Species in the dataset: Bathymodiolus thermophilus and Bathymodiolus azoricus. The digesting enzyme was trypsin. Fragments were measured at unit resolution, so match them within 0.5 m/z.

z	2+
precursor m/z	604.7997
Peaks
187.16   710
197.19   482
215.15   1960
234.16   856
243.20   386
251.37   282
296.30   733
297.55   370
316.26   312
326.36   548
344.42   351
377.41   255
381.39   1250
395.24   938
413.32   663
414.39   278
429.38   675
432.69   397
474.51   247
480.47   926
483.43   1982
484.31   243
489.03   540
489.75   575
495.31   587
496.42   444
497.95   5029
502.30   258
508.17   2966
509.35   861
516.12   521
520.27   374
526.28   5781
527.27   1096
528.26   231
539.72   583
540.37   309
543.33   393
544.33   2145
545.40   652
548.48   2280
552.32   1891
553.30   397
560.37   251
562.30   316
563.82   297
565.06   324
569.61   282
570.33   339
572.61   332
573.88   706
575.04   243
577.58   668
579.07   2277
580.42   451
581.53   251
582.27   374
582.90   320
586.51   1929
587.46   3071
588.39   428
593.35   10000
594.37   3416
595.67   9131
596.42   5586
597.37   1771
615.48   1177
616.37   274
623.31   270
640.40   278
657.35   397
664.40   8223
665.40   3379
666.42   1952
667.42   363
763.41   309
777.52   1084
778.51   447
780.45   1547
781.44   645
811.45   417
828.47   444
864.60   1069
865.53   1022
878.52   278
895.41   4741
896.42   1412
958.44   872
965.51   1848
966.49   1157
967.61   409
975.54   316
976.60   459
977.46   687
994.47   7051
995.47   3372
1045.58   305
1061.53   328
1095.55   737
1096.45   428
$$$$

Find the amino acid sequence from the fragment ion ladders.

Since the precursor at m/z 604.7997 has charge 2+, its neutral mass is 1207.585 Da.

y ions in order from the C-terminus, measured from water plus a proton (19.018):
y2 234.16: +215.14 = possibly K/Q + S, or N + T (order not shown)
y4 495.31: +261.15 = possibly F + N, or M(+15.99) + N (order not shown)
y5 552.32: +57.01 = G
y7 780.45: +228.13 = possibly D + L/I, or E + V, or M + P, or N + N (order not shown)
y8 895.41: +114.96 = D
y9 994.47: +99.06 = V
y10 1095.55: +101.08 = T
The gap from the last y ion to the whole peptide (MH+) is 113.04, which corresponds to L/I

b series from the N-terminal end, starting value H+ (1.007):
b2 215.15: +214.14 = possibly D + V, or L/I + T (order not shown)
b4 429.38: +214.23 = possibly D + V, or L/I + T (order not shown)
b5 543.33: +113.95 = N
b6 657.35: +114.02 = N
b8 828.47: +171.12 = possibly G + N (order not shown)
b9 975.54: +147.07 = F
How far from the last b ion to MH+ minus water? 215.04 = possibly K/Q + S, or N + T (order not shown)

Across the two ladders, b 828.47 to the complement of y 495.31: 114.18 = N

What the steps support is LTVDNNGNF<215.14>; they leave the rest open. L stands for leucine or isoleucine, which have the same mass.

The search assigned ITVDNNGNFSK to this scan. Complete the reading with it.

The gap of 215.14 is SK, calculated 215.127.
Calculated mass 1207.583 Da; observed 1207.585 Da.

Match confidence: 0.99
What each peak is: 234.16 y2 | 495.31 y4 | 552.32 y5 | 780.45 y7 | 895.41 y8 | 994.47 y9 | 497.95 y9++ | 1095.55 y10 | 548.48 y10++ | 215.15 b2 | 429.38 b4 | 543.33 b5 | 657.35 b6 | 828.47 b8 | 975.54 b9 | 763.41 y7-NH3 | 977.46 y9-NH3 | 197.19 b2-H2O | 296.30 b3-H2O | 526.28 b5-NH3 | 640.40 b6-NH3 | 811.45 b8-NH3 | 958.44 b9-NH3 | 187.16 a2 | 595.67 precursor-H2O++ | 527.27 b5-NH3 isotope | 553.30 y5 isotope | 781.44 y7 isotope | 896.42 y8 isotope | 995.47 y9 isotope | 1096.45 y10 isotope